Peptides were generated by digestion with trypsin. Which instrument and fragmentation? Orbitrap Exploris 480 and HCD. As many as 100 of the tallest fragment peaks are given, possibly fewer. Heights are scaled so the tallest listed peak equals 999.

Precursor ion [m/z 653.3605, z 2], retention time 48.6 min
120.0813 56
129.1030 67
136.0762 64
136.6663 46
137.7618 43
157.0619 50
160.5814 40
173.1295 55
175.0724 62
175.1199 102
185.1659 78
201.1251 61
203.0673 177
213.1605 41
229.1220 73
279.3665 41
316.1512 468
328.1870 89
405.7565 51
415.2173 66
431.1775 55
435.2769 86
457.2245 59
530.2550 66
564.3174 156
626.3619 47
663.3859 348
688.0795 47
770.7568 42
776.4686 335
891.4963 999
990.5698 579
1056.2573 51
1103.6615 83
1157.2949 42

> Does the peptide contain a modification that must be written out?
None to report.

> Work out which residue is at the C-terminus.
Arginine, i.e. R.

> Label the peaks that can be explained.
y1 +R 175.1199; y3 +IF 435.2769; y4 +E 564.3174; y5 +V 663.3859; y6 +I 776.4686; y7 +D 891.4963; y8 +V 990.5698; y9 +I 1103.6615; b2 +SD 203.0673; b3 +I 316.1512; b4 +V 415.2173; b5 +D 530.2550; a2 175.0724; IV-CO internal 185.1659; IV internal 213.1605; DIV internal 328.1870; immonium F 120.0813

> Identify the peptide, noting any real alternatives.
SDIVDIVEIFR
Conf.: 99%

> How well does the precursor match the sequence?
Against the calculated m/z of 653.3561, the error is +6.8 ppm.

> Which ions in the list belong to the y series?
y1, y3, y4, y5, y6, y7, y8 and y9.